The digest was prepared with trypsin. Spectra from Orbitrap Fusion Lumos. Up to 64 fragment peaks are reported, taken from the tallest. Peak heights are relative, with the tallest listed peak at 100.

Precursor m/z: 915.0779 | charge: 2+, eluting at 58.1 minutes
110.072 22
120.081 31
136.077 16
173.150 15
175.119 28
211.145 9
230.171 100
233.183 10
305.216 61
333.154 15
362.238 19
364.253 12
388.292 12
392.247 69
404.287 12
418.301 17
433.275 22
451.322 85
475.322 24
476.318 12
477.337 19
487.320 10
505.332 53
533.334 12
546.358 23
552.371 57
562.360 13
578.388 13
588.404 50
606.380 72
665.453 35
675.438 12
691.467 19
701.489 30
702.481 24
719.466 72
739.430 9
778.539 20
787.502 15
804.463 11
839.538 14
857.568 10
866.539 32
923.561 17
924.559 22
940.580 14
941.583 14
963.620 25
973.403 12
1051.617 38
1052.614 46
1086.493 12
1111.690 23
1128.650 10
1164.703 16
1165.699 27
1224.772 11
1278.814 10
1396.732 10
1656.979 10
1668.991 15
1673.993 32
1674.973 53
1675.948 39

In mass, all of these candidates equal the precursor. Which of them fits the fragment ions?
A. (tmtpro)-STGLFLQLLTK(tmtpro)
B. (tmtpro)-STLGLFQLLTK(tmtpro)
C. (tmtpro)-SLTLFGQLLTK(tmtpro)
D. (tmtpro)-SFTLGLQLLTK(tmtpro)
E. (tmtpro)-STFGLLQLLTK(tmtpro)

Answer: C, (tmtpro)-SLTLFGQLLTK(tmtpro).

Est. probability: 0.99
What each peak is:
451.322  y1
606.380  b3
719.466  b4
392.247  b1
305.216  cleaved tag
552.371  y2
505.332  b2
1052.614  b7 isotope
1051.617  b7
665.453  y3
866.539  b5
120.081  imm. F
963.620  y6
778.539  y4
477.337  a2
691.467  a4
923.561  b6
1164.703  b8
578.388  a3
364.253  a1
487.320  b2-H2O